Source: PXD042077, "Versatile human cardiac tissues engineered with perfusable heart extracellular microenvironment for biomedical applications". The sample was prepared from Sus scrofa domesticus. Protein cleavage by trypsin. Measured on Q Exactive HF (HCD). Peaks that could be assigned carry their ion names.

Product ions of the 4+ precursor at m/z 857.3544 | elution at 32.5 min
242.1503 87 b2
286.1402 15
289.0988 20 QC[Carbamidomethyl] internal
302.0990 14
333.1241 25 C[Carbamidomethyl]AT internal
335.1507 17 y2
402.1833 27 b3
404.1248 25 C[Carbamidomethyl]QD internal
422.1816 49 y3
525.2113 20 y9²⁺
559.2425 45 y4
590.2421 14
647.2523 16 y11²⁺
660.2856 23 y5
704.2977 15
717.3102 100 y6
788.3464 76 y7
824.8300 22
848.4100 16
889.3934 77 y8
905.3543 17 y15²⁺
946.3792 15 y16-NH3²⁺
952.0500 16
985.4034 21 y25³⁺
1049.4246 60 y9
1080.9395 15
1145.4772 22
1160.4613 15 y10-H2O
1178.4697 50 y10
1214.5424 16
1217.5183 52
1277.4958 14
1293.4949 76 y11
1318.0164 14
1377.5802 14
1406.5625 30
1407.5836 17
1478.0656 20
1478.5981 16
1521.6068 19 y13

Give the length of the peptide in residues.
It has 29 residues.

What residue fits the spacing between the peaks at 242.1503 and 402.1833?
The distance between the peaks is 160.0330, which fits the residue mass of cysteine (C) with carbamidomethylation, 160.0306.

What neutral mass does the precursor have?
A neutral mass of 3425.388 Da follows from (m/z − 1.00728) × 4.

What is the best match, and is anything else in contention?
IQC[Carbamidomethyl]ATGYEQSEHNVC[Carbamidomethyl]QDIDEC[Carbamidomethyl]TAGTHSC[Carbamidomethyl]R, high, 99%

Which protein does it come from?
EGF-containing fibulin-like extracellular matrix protein 1 (EFEMP1, A0A4X1WBU1), residues 260 to 288 (shared; other genes: 1).

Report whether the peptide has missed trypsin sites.
No.

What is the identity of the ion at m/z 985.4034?
At m/z 985.4034 the ion is y25³⁺, which denotes the last 25 residues (TGYEQSEHNVCQDIDECTAGTHSCR), charge 3+.

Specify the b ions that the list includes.
b2 and b3.